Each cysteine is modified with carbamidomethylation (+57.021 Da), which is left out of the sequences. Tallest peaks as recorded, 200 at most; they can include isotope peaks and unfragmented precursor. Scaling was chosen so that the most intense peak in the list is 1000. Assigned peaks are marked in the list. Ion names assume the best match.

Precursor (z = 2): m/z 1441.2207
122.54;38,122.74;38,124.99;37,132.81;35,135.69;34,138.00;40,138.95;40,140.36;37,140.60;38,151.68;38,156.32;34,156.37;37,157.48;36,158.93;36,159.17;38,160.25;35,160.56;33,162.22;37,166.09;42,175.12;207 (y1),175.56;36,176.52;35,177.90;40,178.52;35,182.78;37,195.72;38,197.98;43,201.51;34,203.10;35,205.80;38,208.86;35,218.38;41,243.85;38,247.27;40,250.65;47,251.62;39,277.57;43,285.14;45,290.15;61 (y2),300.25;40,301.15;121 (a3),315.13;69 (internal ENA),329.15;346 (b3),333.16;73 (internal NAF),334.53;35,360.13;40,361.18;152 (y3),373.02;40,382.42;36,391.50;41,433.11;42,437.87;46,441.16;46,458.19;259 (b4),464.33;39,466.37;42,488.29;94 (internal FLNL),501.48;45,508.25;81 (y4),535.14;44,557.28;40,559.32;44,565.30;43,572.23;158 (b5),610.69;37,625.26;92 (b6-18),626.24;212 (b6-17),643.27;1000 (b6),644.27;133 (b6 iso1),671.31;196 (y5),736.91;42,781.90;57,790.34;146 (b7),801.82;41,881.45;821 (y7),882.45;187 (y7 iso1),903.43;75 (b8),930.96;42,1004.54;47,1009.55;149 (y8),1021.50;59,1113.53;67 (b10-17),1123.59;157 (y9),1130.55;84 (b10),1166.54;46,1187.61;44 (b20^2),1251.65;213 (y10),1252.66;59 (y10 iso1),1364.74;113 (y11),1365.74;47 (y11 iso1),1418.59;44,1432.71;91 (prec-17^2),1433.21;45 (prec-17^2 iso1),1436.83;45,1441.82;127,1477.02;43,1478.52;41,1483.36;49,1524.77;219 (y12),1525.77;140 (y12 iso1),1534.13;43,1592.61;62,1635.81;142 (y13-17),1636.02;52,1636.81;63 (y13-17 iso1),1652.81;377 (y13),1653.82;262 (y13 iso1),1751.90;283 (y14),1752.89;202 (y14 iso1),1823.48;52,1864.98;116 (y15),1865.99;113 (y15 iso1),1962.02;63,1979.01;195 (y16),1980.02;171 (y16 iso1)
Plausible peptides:
1. (carb)-GDLENAFLNLVQCIQNKPLYFADR [99%]
Formula: C128H197N35O39S
Theoretical neutral mass: 2880.4229 Da
Precursor mass error: +1.4 ppm
Backbone bonds with an ion: 20 of 23
From protein: Annexin A2 (ANXA2, P07355)
Position in protein: 250-273
Neutral mass: 2880.427 Da

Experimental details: Sample from Homo sapiens. The proteins were cleaved with trypsin. The spectra were recorded with HCD fragmentation.